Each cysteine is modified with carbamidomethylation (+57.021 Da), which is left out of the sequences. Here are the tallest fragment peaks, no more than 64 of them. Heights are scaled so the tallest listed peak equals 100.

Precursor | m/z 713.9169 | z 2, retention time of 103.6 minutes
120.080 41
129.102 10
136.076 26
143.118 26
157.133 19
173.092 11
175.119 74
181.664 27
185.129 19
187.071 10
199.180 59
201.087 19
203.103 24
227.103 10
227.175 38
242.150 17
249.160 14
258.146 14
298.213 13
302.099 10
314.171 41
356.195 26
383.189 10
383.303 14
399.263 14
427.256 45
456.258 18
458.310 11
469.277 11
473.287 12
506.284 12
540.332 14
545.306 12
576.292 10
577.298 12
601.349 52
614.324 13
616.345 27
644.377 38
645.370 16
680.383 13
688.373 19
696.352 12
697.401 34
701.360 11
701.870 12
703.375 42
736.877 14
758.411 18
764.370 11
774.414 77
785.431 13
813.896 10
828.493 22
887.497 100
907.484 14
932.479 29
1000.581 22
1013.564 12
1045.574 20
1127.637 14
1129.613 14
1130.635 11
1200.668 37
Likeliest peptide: LLAEILASGLAAER (very high, 99%)
PTMs: none; Elemental formula: C63H111N17O20; Calculated monoisotopic mass: 1425.8191 Da; Bond coverage: 8 of 13; Protein match: Possible transcriptional regulatory protein (Rv2621c, I6Y187); Order taken from the database: G9-E13
Peak labels: y9 at 887.497, y8 at 774.414, y1 at 175.119, a2 at 199.180, b4 at 427.256, y7 at 703.375, internal LAE at 314.171, b2 at 227.175, y12 at 1200.668, y6 at 616.345, y10 at 1000.581, internal GLA at 242.150, y11 at 1129.613, internal SGL at 258.146, a4 at 399.263, b5 at 540.332, b3 at 298.213

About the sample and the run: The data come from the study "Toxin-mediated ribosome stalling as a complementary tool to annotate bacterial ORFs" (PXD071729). Sampled organism(s): Mycobacterium tuberculosis H37Rv. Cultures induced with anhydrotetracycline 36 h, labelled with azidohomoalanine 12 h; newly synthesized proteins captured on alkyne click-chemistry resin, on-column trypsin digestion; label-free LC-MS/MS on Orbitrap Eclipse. Digested with trypsin. For these measurements the instrument was Orbitrap Eclipse.